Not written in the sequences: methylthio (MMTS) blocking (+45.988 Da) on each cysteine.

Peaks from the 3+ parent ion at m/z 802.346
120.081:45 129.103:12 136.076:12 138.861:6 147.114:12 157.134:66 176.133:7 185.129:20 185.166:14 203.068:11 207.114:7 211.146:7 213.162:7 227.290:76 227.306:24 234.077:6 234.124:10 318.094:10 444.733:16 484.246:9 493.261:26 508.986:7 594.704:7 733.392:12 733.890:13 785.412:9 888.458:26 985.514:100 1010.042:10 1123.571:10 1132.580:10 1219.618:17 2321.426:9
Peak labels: 147.11 [y1+ +K]; 484.25 [y4+ +YSS]; 888.46 [y8+]; 444.73 [y8++]; 985.51 [y9+ +P]; 493.26 [y9++]; 1132.58 [y10+ +F]; 1219.62 [y11+ +S]; 185.13 [b2+ +AL]; 129.10 [y1-H2O+]; 157.13 [a2+]; 203.07 [SD internal]; 318.09 [SDD internal]; 120.08 [imm F]; 136.08 [imm Y]
Putative peptide: ALSDDCEQFMSFPPGHIYSSK, probability 90%
Explained intensity: 62%
Cleavages seen: 7 of 20
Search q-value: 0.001
Order taken from the database: A1-L2, S3-M10, P14-I17, Y18-S20

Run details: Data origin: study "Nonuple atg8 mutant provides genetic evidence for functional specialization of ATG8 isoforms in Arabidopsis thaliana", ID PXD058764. The sample under study is from Arabidopsis thaliana. The study tests whether the nine ATG8 isoforms of Arabidopsis thaliana have specialised functions, using a nonuple atg8 mutant complemented with single isoforms. Proximity labelling proteomics (TurboID fused to ATG8A or ATG8H, with TurboID alone as control) in seedlings under nitrogen starvation or control medium identifies isoform-specific interactors. Recorded for this sample: strain: Col-0; material: seedlings, 7-day-old; extract: streptavidin pull-down of biotinylated proteins, on-bead trypsin digest. The peptides result from digestion with trypsin. MS2 spectra: HCD, acquired on Orbitrap Exploris 480.